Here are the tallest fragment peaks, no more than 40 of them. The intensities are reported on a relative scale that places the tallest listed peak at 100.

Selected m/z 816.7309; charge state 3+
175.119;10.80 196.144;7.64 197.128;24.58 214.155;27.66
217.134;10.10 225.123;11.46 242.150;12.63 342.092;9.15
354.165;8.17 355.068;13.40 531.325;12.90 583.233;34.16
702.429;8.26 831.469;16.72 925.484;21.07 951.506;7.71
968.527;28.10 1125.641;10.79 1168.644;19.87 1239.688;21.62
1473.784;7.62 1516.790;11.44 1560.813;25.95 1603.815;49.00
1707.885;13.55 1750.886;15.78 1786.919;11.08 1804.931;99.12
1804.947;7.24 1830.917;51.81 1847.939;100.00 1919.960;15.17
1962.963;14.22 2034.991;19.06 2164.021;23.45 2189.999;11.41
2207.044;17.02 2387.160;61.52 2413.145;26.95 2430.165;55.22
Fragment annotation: y1 +R 175.12, y5 531.33, y6 +K(carb) 702.43, y7 +E 831.47, y8 +H 968.53, y10 +SL 1168.64, y11 +A 1239.69, y13 +NY 1516.79, y14 +S 1603.82, y15 +F 1750.89, y16 +P 1847.94, y17 +D 1962.96, y19 +ED 2207.04, b2 +QL 242.15, y8-NH3 951.51, y16-NH3 1830.92, y19-NH3 2190.00, b2-NH3 225.12, b3-NH3 354.17, b5-H2O 583.23, a2 214.16
Leading candidate: QLEDDPFSNYASLHEK(carb)GSIVR (confidence 90%)
Chemical formula: C106H162N30O37; Matched intensity: 51%; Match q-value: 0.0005; Protein: Small ribosomal subunit protein bS1 (rpsA, Q9HZ71); Position in protein: 435-455; Taxon: Pseudomonas aeruginosa

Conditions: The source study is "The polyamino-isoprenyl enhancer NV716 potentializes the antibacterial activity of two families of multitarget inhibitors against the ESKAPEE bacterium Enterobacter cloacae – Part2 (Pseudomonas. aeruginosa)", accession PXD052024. Organism(s): Pseudomonas aeruginosa BWHPSA046. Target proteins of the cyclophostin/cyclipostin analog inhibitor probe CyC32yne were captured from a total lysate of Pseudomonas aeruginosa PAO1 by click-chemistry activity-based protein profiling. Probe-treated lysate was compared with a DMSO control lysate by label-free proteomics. Sample details: strain: PAO1; material: total cell lysate; extract: streptavidin enrichment of desthiobiotin-clicked proteins. Proteins were proteolysed with trypsin. Mass spectrometer: Q Exactive Plus. Fragment peaks have been charge-reduced to 1+ wherever their charge could be determined.